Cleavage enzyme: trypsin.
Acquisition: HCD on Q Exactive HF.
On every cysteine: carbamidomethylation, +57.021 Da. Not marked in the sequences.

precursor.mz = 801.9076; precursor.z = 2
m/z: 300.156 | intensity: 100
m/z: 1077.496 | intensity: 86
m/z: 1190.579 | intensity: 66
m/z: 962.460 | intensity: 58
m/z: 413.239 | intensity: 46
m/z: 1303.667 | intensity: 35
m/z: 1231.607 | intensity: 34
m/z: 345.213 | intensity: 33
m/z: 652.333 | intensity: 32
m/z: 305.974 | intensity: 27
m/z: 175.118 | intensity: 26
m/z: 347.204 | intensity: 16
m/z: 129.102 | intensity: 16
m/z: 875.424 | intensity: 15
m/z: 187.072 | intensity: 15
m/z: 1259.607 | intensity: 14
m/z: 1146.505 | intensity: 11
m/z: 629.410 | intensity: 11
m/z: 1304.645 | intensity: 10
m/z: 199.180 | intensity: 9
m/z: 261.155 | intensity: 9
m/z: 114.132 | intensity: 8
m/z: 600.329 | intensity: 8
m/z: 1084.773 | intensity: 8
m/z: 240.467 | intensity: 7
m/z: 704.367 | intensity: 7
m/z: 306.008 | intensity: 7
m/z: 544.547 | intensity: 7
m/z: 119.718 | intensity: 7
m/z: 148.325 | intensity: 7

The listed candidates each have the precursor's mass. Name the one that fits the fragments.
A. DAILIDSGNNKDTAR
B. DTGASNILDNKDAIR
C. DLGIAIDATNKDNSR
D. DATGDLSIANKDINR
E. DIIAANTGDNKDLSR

Answer: A

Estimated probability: 0.99
Annotated peaks: y1 (175.118), b2 (187.072), b3 (300.156), y3 (347.204), b4 (413.239), y12²⁺ (652.333), y6 (704.367), y8 (875.424), y9 (962.460), y10 (1077.496), y11 (1190.579), y12 (1303.667)